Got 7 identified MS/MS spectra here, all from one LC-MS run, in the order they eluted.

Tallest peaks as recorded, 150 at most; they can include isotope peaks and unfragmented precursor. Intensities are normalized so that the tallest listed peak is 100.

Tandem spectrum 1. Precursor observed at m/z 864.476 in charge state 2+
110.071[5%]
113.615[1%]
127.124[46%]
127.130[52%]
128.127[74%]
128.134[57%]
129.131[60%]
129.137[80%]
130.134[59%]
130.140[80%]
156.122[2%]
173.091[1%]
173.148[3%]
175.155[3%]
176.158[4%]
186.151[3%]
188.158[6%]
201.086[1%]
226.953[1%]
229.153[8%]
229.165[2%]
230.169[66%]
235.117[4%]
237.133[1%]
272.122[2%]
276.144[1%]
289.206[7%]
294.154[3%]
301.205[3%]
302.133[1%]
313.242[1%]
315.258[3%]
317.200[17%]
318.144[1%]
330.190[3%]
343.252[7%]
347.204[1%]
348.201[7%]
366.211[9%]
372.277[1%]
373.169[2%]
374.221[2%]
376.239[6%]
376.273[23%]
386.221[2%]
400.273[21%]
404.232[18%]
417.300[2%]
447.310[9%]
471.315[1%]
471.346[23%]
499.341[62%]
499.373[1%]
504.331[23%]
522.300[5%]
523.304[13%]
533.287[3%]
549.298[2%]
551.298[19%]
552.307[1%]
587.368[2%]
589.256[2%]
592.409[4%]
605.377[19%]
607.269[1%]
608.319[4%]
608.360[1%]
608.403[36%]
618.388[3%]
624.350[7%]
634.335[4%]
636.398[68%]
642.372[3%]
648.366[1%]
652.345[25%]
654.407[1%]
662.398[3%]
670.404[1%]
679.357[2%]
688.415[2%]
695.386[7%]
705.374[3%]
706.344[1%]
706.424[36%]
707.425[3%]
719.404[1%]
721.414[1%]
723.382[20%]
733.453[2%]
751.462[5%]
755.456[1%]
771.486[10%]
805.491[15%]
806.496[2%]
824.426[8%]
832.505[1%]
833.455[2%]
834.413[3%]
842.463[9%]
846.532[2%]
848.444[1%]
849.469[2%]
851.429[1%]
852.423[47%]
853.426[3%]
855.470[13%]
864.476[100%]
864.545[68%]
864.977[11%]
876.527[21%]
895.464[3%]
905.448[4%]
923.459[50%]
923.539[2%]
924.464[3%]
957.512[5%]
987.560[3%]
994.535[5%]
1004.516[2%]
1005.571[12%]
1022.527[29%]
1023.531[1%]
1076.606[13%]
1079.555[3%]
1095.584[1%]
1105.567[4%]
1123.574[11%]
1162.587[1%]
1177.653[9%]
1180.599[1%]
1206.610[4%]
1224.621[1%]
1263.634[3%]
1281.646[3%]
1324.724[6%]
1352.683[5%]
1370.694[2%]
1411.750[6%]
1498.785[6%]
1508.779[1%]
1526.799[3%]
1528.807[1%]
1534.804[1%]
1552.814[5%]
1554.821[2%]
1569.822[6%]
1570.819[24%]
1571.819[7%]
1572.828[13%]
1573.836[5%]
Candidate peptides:
1) [+229.1629]-SSFTAEAVTTGAK[+229.1629] - secure, 99%
Ions assigned: 376.273 y1 | 447.310 y2 | 504.331 y3 | 605.377 y4 | 706.424 y5 | 805.491 y6 | 876.527 y7 | 1005.571 y8 | 1076.606 y9 | 1177.653 y10 | 1324.724 y11 | 1411.750 y12 | 317.200 b1 | 404.232 b2 | 551.298 b3 | 652.345 b4 | 723.382 b5 | 852.423 b6 | 923.459 b7 | 1022.527 b8 | 1123.574 b9 | 1224.621 b10 | 1281.646 b11 | 1352.683 b12 | 587.368 y4-H2O | 688.415 y5-H2O | 987.560 y8-H2O | 386.221 b2-H2O | 533.287 b3-H2O | 634.335 b4-H2O | 705.374 b5-H2O | 834.413 b6-H2O | 905.448 b7-H2O | 1004.516 b8-H2O | 1105.567 b9-H2O | 1206.610 b10-H2O | 1263.634 b11-H2O | 289.206 a1 | 376.239 a2 | 523.304 a3 | 624.350 a4 | 695.386 a5 | 824.426 a6 | 895.464 a7 | 994.535 a8 | 1095.584 a9 | 855.470 prec-H2O 2+ | 864.476 prec 2+ | 173.091 internal TA | 201.086 internal AE | 272.122 internal AEA | 302.133 internal TAE | 373.169 internal TAEA | 230.169 cleaved tag | 127.124 reporter | 127.130 reporter | 128.127 reporter | 128.134 reporter | 129.131 reporter | 129.137 reporter | 130.134 reporter | 130.140 reporter | 552.307 b3 iso1 | 707.425 y5 iso1 | 806.496 y6 iso1 | 853.426 b6 iso1 | 864.977 prec 2+ iso1 | 924.464 b7 iso1 | 1023.531 b8 iso1

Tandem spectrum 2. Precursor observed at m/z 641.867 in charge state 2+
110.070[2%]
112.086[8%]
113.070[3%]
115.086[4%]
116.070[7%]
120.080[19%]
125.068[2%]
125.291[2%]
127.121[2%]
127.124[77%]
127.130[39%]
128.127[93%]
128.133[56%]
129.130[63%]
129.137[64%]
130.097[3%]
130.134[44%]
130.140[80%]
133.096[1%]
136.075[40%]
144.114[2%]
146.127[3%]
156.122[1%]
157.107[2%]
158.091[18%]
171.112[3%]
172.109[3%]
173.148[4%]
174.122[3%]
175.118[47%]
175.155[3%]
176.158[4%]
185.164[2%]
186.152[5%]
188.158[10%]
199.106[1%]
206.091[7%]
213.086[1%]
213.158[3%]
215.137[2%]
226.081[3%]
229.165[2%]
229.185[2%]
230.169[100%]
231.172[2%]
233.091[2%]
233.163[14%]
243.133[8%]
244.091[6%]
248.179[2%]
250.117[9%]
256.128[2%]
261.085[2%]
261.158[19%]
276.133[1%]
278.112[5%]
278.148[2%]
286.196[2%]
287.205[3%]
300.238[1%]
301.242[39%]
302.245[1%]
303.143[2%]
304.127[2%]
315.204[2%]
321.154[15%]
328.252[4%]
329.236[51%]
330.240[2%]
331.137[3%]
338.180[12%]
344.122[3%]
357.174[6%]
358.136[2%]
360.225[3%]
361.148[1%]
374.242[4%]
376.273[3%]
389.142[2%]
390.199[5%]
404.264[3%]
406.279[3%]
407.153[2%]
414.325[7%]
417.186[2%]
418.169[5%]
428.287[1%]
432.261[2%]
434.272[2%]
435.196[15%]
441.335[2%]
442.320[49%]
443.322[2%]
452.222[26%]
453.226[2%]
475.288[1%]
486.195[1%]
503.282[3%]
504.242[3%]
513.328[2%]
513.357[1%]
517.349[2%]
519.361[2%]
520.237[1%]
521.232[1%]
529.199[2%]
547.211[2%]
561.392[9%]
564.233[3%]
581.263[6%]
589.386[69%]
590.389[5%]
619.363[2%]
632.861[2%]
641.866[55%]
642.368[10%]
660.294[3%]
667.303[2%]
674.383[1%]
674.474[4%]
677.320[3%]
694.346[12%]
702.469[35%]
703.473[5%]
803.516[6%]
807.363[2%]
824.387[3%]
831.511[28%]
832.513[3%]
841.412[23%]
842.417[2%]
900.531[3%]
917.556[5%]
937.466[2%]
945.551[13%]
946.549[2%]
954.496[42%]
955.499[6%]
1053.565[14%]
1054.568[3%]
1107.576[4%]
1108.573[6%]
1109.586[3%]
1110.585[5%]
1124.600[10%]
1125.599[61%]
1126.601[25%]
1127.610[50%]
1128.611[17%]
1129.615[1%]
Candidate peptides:
1) [+229.1629]-VIFLENYR - secure, 99%
Ions assigned: 175.118 y1 | 338.180 y2 | 452.222 y3 | 581.263 y4 | 694.346 y5 | 841.412 y6 | 954.496 y7 | 329.236 b1 | 442.320 b2 | 589.386 b3 | 702.469 b4 | 831.511 b5 | 945.551 b6 | 157.107 y1-H2O | 158.091 y1-NH3 | 321.154 y2-NH3 | 435.196 y3-NH3 | 564.233 y4-NH3 | 677.320 y5-NH3 | 824.387 y6-NH3 | 937.466 y7-NH3 | 301.242 a1 | 414.325 a2 | 561.392 a3 | 674.474 a4 | 803.516 a5 | 917.556 a6 | 632.861 prec-H2O 2+ | 641.866 prec 2+ | 215.137 internal LE-CO | 226.081 internal EN-H2O | 233.163 internal IF-CO | 243.133 internal LE | 244.091 internal EN | 250.117 internal NY-CO | 261.158 internal IF | 278.112 internal NY | 357.174 internal LEN | 374.242 internal IFL | 389.142 internal ENY-H2O | 390.199 internal FLE | 407.153 internal ENY | 503.282 internal IFLE | 504.242 internal FLEN | 520.237 internal LENY | 112.086 imm. R-NH3 | 120.080 imm. F | 136.075 imm. Y | 230.169 cleaved tag | 127.121 reporter | 127.124 reporter | 127.130 reporter | 128.127 reporter | 128.133 reporter | 129.130 reporter | 129.137 reporter | 130.134 reporter | 130.140 reporter | 231.172 cleaved tag iso1 | 302.245 a1 iso1 | 330.240 b1 iso1 | 443.322 b2 iso1 | 453.226 y3 iso1 | 590.389 b3 iso1 | 642.368 prec 2+ iso1 | 703.473 b4 iso1 | 832.513 b5 iso1 | 842.417 y6 iso1 | 946.549 b6 iso1 | 955.499 y7 iso1

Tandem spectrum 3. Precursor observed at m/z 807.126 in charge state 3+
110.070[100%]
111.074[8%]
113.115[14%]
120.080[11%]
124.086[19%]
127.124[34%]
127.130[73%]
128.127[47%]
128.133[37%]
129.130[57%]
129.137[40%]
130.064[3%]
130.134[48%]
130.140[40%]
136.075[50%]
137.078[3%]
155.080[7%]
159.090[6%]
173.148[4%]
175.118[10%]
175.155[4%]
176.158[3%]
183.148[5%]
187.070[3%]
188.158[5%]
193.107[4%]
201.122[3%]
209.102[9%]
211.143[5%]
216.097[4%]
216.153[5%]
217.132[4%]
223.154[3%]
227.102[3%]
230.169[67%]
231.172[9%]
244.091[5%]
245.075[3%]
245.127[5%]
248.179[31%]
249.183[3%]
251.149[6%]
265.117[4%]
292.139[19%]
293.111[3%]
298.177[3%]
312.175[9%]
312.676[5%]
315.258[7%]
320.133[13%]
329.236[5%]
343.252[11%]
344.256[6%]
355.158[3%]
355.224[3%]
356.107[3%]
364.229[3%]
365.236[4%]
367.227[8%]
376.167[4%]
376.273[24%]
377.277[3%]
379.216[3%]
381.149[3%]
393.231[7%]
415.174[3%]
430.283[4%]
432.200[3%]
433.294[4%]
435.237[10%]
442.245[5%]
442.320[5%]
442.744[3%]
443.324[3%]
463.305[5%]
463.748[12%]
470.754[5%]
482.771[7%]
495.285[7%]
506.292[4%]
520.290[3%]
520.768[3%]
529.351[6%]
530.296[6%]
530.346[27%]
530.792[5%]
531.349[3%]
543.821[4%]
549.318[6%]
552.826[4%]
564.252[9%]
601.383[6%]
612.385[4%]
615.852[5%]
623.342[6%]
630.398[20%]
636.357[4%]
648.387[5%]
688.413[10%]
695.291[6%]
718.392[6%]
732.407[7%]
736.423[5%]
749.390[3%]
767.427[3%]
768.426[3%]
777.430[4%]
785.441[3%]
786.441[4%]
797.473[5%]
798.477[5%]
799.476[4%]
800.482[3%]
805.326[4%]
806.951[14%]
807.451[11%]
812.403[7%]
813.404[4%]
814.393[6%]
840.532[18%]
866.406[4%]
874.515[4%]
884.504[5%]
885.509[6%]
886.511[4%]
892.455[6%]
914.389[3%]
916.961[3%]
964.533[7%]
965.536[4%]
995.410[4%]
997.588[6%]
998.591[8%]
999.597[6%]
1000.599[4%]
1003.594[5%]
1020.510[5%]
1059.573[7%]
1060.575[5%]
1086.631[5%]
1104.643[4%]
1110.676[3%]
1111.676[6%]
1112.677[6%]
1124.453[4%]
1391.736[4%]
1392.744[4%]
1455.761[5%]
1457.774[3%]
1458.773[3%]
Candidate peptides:
1) [+229.1629]-VTVTPIYTVGEGVSVSAPGK[+229.1629] - secure, 99%
Ions assigned: 376.273 y1 | 433.294 y2 | 530.346 y3 | 601.383 y4 | 688.413 y5 | 874.515 y7 | 329.236 b1 | 430.283 b2 | 529.351 b3 | 630.398 b4 | 840.532 b6 | 1003.594 b7 | 1104.643 b8 | 612.385 b4-H2O | 1086.631 b8-H2O | 244.091 internal GEG | 136.075 imm. Y | 230.169 cleaved tag | 127.124 reporter | 127.130 reporter | 128.127 reporter | 128.133 reporter | 129.130 reporter | 129.137 reporter | 130.134 reporter | 130.140 reporter | 137.078 imm. Y iso1 | 231.172 cleaved tag iso1 | 377.277 y1 iso1 | 531.349 y3 iso1

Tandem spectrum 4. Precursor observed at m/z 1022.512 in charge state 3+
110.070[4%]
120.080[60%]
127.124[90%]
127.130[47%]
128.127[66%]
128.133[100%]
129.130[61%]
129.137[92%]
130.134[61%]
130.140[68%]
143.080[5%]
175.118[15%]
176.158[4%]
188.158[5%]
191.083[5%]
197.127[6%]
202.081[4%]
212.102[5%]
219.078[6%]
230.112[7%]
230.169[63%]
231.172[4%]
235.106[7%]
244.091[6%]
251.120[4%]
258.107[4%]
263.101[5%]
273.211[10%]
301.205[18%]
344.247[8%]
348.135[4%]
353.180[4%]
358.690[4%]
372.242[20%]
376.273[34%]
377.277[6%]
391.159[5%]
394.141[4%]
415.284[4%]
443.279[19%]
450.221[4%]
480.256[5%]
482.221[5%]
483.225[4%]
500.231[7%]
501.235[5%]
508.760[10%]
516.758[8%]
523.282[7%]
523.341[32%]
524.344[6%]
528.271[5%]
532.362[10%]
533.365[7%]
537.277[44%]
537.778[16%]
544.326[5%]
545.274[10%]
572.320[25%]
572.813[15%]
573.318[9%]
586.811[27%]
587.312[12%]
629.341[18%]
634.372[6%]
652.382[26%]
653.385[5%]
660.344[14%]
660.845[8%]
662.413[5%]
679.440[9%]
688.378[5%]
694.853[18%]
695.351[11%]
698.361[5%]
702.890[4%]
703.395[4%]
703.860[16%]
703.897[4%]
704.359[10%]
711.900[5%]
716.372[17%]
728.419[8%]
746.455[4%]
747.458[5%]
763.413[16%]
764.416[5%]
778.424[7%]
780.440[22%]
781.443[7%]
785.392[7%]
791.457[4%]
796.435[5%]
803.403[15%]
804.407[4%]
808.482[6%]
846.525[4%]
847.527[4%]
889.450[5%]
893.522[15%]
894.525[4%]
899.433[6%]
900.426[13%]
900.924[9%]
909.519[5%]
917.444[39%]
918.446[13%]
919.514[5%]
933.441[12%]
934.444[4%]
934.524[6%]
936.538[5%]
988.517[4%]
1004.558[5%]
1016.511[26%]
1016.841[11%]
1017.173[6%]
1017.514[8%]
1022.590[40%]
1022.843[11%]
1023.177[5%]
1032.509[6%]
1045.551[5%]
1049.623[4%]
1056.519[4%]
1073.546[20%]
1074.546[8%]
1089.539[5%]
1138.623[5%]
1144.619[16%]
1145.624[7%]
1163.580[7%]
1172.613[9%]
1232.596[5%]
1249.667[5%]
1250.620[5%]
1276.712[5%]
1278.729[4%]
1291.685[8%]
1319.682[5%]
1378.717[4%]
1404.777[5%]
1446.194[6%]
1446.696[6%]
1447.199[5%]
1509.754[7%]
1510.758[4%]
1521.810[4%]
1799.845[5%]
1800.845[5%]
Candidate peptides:
1) [+229.1629]-RAAAEGSSNVFSM[+15.9949]FDQTQIQEFK[+229.1629] - secure, 99%
Ions assigned: 376.273 y1 | 523.341 y2 | 652.382 y3 | 780.440 y4 | 893.522 y5 | 728.419 b5 | 480.256 b8 2+ | 1073.546 b9 | 537.277 b9 2+ | 1172.613 b10 | 586.811 b10 2+ | 1319.682 b11 | 660.344 b11 2+ | 703.860 b12 2+ | 634.372 y3-H2O | 763.413 y4-NH3 | 1004.558 y6-NH3 | 1056.519 b9-NH3 | 528.271 b9-H2O 2+ | 694.853 b12-H2O 2+ | 1045.551 a9 | 1144.619 a10 | 1291.685 a11 | 1016.511 prec-H2O 3+ | 258.107 internal AEG | 391.159 internal FDQ | 120.080 imm. F | 230.169 cleaved tag | 127.124 reporter | 127.130 reporter | 128.127 reporter | 128.133 reporter | 129.130 reporter | 129.137 reporter | 130.134 reporter | 130.140 reporter | 231.172 cleaved tag iso1 | 377.277 y1 iso1 | 524.344 y2 iso1 | 537.778 b9 2+ iso1 | 587.312 b10 2+ iso1 | 653.385 y3 iso1 | 660.845 b11 2+ iso1 | 695.351 b12-H2O 2+ iso1 | 704.359 b12 2+ iso1 | 764.416 y4-NH3 iso1 | 781.443 y4 iso1 | 894.525 y5 iso1 | 1016.841 prec-H2O 3+ iso1 | 1017.173 prec-H2O 3+ iso2 | 1017.514 prec-H2O 3+ iso3 | 1074.546 b9 iso1 | 1145.624 a10 iso1

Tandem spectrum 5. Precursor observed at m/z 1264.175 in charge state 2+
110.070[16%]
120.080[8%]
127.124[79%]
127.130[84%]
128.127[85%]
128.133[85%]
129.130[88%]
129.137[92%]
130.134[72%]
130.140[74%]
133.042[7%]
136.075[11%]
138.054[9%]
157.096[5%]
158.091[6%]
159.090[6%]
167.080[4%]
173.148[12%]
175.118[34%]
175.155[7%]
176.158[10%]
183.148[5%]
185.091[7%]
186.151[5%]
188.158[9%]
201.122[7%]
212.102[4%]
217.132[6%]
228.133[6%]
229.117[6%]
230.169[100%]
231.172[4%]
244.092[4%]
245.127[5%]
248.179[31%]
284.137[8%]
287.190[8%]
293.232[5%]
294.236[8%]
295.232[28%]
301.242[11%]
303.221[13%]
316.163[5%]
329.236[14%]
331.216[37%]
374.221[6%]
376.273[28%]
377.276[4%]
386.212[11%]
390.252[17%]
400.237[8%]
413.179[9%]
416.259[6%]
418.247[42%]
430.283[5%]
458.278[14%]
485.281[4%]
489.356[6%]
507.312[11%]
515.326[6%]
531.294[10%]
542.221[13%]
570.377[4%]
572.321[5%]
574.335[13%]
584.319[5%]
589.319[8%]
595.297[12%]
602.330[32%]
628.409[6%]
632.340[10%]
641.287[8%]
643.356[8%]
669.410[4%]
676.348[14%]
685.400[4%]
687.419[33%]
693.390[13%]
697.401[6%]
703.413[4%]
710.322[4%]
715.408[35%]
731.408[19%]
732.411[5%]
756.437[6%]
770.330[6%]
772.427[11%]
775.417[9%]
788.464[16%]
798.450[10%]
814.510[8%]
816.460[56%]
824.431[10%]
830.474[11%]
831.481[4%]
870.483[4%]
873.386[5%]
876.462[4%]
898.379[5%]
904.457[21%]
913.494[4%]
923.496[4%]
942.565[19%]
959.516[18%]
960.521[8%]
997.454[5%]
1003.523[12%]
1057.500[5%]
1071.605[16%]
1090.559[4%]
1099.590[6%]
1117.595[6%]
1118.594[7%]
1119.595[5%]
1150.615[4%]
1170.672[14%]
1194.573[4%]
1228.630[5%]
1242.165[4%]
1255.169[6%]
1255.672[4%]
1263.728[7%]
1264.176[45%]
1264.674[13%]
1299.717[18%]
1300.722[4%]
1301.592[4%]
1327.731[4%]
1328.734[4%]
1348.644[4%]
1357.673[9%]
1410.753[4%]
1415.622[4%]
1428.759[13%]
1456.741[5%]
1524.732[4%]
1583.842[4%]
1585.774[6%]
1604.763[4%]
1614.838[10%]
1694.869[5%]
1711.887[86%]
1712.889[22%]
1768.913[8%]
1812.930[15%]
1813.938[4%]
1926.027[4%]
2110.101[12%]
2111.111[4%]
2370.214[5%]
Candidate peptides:
1) [+229.1629]-TSPSLTPWEEVEQVSLVQIR - secure, 99%
Ions assigned: 175.118 y1 | 416.259 y3 | 515.326 y4 | 628.409 y5 | 814.510 y7 | 942.565 y8 | 1071.605 y9 | 1170.672 y10 | 1299.717 y11 | 1428.759 y12 | 1614.838 y13 | 1711.887 y14 | 1926.027 y16 | 2110.101 y18 | 331.216 b1 | 418.247 b2 | 602.330 b4 | 715.408 b5 | 816.460 b6 | 1099.590 b8 | 1228.630 b9 | 1357.673 b10 | 1456.741 b11 | 1585.774 b12 | 158.091 y1-NH3 | 1410.753 y12-H2O | 1694.869 y14-NH3 | 1090.559 y19-NH3 2+ | 400.237 b2-H2O | 584.319 b4-H2O | 697.401 b5-H2O | 798.450 b6-H2O | 303.221 a1 | 390.252 a2 | 574.335 a4 | 687.419 a5 | 788.464 a6 | 1255.169 prec-H2O 2+ | 1264.176 prec 2+ | 157.096 internal SP-CO | 167.080 internal SP-H2O | 185.091 internal SP | 201.122 internal SL | 228.133 internal QV | 229.117 internal EV | 284.137 internal PW | 413.179 internal PWE | 542.221 internal PWEE | 641.287 internal PWEEV | 770.330 internal PWEEVE | 159.090 imm. W | 230.169 cleaved tag | 127.124 reporter | 127.130 reporter | 128.127 reporter | 128.133 reporter | 129.130 reporter | 129.137 reporter | 130.134 reporter | 130.140 reporter | 231.172 cleaved tag iso1 | 1255.672 prec-H2O 2+ iso1 | 1264.674 prec 2+ iso1 | 1300.722 y11 iso1 | 1712.889 y14 iso1 | 2111.111 y18 iso1

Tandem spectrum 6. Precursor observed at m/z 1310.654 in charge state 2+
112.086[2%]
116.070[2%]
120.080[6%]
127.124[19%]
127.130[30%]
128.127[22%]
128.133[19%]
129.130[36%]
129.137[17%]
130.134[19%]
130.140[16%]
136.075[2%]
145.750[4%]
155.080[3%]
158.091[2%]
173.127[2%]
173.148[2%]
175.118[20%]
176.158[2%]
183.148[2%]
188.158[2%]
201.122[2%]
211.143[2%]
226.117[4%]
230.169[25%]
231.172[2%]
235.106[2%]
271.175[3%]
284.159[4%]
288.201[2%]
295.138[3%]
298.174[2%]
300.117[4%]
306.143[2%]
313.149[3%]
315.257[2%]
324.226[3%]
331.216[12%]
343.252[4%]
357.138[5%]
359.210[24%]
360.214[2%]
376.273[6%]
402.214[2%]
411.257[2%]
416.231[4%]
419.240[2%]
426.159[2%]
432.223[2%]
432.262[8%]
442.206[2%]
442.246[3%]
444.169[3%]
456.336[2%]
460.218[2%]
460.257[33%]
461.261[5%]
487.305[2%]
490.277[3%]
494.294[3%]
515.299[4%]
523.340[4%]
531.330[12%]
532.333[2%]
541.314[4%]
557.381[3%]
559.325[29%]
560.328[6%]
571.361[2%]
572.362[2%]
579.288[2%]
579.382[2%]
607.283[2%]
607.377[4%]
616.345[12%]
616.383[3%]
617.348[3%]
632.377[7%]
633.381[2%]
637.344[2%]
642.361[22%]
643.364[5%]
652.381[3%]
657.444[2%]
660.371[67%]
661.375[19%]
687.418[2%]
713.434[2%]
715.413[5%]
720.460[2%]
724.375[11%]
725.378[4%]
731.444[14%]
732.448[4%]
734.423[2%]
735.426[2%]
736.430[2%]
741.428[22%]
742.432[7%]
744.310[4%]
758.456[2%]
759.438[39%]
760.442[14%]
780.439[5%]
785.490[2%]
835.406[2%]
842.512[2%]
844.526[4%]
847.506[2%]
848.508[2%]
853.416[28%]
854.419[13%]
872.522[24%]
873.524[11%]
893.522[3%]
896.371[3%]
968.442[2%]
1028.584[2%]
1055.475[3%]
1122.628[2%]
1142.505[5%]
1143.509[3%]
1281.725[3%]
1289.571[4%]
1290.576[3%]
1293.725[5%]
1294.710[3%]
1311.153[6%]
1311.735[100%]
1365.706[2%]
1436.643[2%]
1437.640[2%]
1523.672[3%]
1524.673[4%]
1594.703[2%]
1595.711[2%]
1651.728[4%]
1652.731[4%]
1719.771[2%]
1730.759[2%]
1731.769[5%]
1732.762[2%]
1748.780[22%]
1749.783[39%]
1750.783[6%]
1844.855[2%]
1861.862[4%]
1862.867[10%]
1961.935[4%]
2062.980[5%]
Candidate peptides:
1) [+229.1629]-ETVTVLPGASFFSSDESFAMIR - secure, 99%
Ions assigned: 175.118 y1 | 288.201 y2 | 419.240 y3 | 490.277 y4 | 637.344 y5 | 724.375 y6 | 853.416 y7 | 968.442 y8 | 1055.475 y9 | 1142.505 y10 | 1289.571 y11 | 1436.643 y12 | 1523.672 y13 | 1594.703 y14 | 1651.728 y15 | 1748.780 y16 | 1861.862 y17 | 359.210 b1 | 460.257 b2 | 559.325 b3 | 660.371 b4 | 759.438 b5 | 872.522 b6 | 158.091 y1-NH3 | 271.175 y2-NH3 | 402.214 y3-NH3 | 835.406 y7-H2O | 1730.759 y16-H2O | 1731.769 y16-NH3 | 442.246 b2-H2O | 541.314 b3-H2O | 642.361 b4-H2O | 741.428 b5-H2O | 331.216 a1 | 432.262 a2 | 531.330 a3 | 632.377 a4 | 731.444 a5 | 844.526 a6 | 155.080 internal PG | 173.127 internal TV-CO | 183.148 internal LP-CO | 201.122 internal TV | 211.143 internal LP | 226.117 internal PGA | 235.106 internal SF | 306.143 internal ASF | 313.149 internal PGAS | 411.257 internal TVLP | 460.218 internal PGASF | 607.283 internal PGASFF | 112.086 imm. R-NH3 | 120.080 imm. F | 230.169 cleaved tag | 127.124 reporter | 127.130 reporter | 128.127 reporter | 128.133 reporter | 129.130 reporter | 129.137 reporter | 130.134 reporter | 130.140 reporter | 231.172 cleaved tag iso1 | 360.214 b1 iso1 | 461.261 b2 iso1 | 532.333 a3 iso1 | 560.328 b3 iso1 | 633.381 a4 iso1 | 643.364 b4-H2O iso1 | 661.375 b4 iso1 | 725.378 y6 iso1 | 732.448 a5 iso1 | 742.432 b5-H2O iso1 | 760.442 b5 iso1 | 854.419 y7 iso1 | 873.524 b6 iso1 | 1143.509 y10 iso1 | 1290.576 y11 iso1 | 1437.640 y12 iso1 | 1524.673 y13 iso1 | 1595.711 y14 iso1 | 1652.731 y15 iso1 | 1732.762 y16-NH3 iso1 | 1749.783 y16 iso1 | 1750.783 y16 iso2

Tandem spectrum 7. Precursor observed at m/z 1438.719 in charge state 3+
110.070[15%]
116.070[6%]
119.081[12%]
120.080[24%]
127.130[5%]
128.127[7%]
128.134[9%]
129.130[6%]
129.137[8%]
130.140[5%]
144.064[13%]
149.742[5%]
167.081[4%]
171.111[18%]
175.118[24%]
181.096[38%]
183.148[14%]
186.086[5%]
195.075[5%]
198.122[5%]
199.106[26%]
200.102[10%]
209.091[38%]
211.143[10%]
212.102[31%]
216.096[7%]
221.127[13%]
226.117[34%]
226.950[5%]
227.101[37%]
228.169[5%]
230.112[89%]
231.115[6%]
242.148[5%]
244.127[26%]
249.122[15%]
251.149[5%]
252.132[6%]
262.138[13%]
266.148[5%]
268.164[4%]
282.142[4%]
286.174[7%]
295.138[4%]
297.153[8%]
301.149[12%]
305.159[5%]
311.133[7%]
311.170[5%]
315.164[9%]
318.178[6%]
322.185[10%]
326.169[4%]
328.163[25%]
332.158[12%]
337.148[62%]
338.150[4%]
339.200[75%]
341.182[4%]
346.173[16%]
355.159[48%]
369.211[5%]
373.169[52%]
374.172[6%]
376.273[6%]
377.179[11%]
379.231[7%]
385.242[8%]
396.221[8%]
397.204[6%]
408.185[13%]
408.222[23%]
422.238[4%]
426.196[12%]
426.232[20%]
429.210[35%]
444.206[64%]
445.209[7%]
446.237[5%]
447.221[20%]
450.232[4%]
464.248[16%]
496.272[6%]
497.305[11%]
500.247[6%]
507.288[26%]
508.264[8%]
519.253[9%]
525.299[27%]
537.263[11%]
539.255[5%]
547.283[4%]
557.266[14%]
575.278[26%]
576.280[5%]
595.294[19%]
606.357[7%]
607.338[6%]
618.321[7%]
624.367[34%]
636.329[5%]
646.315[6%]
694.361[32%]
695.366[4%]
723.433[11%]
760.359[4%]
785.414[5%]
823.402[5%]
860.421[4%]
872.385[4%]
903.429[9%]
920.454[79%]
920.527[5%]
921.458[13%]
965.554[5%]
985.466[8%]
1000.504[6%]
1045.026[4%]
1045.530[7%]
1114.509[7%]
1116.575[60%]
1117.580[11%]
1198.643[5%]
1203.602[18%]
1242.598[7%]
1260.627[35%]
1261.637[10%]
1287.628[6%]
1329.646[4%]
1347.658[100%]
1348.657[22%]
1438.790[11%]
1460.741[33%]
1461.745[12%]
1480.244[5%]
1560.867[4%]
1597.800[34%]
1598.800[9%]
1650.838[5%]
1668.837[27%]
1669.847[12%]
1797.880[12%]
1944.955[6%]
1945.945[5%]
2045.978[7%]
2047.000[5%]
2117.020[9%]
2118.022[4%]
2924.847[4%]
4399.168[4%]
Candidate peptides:
1) [+42.0106]-TTQAPTFTQPLQSVVVLEGSAATFEAHISGSPVPEVSWFR - secure, 99%
Ions assigned: 175.118 y1 | 322.185 y2 | 508.264 y3 | 595.294 y4 | 694.361 y5 | 823.402 y6 | 920.454 y7 | 1116.575 y9 | 1203.602 y10 | 1260.627 y11 | 1347.658 y12 | 1460.741 y13 | 1597.800 y14 | 1668.837 y15 | 1797.880 y16 | 1944.955 y17 | 2045.978 y18 | 2117.020 y19 | 1287.628 y24 2+ | 144.064 b1 | 373.169 b3 | 444.206 b4 | 305.159 y2-NH3 | 903.429 y7-NH3 | 1329.646 y12-H2O | 1650.838 y15-H2O | 227.101 b2-H2O | 355.159 b3-H2O | 426.196 b4-H2O | 116.070 a1 | 171.111 internal PT-CO | 181.096 internal PT-H2O | 183.148 internal PL-CO | 198.122 internal QP-CO | 199.106 internal PT | 200.102 internal QA | 211.143 internal PL | 212.102 internal TQ-H2O | 216.096 internal QS | 221.127 internal TF-CO | 226.117 internal QP | 230.112 internal TQ | 242.148 internal LQ | 244.127 internal AAT | 249.122 internal TF | 251.149 internal HI | 268.164 internal SVV-H2O | 286.174 internal SVV | 297.153 internal QAP | 301.149 internal TQA | 315.164 internal QSV | 326.169 internal VPE | 328.163 internal PTF-H2O | 339.200 internal QPL | 341.182 internal GSPV | 346.173 internal PTF | 377.179 internal FTQ | 385.242 internal SVVV | 426.232 internal PLQS | 447.221 internal PTFT | 525.299 internal PLQSV | 575.278 internal PTFTQ | 624.367 internal PLQSVV | 110.070 imm. H | 120.080 imm. F | 127.130 reporter | 128.127 reporter | 128.134 reporter | 129.130 reporter | 129.137 reporter | 130.140 reporter | 231.115 internal TQ iso1 | 374.172 b3 iso1 | 445.209 b4 iso1 | 576.280 internal PTFTQ iso1 | 695.366 y5 iso1 | 921.458 y7 iso1 | 1117.580 y9 iso1 | 1261.637 y11 iso1 | 1348.657 y12 iso1 | 1461.745 y13 iso1 | 1598.800 y14 iso1 | 1669.847 y15 iso1 | 1945.945 y17 iso1 | 2118.022 y19 iso1

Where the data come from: Enzyme: trypsin. Peptide fragmentation: HCD.